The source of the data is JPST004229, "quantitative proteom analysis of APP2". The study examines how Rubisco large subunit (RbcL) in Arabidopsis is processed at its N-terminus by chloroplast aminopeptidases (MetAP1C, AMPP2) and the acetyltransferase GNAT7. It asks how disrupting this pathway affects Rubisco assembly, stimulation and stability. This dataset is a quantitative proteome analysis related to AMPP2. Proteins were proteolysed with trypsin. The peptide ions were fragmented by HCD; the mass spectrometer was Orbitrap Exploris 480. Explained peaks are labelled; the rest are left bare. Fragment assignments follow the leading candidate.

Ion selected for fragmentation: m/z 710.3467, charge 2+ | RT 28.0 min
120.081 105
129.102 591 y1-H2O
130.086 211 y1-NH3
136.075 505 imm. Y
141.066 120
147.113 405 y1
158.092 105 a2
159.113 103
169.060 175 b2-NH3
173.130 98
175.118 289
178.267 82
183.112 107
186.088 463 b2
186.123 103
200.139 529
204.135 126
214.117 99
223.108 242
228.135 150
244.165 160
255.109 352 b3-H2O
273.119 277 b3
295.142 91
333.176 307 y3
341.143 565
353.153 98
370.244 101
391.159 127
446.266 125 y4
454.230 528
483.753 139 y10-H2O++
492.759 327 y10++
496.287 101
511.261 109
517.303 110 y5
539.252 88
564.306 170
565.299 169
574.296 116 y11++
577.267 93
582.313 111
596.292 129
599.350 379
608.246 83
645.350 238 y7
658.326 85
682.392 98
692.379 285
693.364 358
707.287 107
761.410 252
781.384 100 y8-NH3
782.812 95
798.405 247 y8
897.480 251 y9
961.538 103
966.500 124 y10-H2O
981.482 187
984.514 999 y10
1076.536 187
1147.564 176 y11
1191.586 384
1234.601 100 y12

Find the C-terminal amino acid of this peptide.
K = lysine.

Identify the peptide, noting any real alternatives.
#1 ANSYSVH[Oxidation]GAALGEK (highly likely)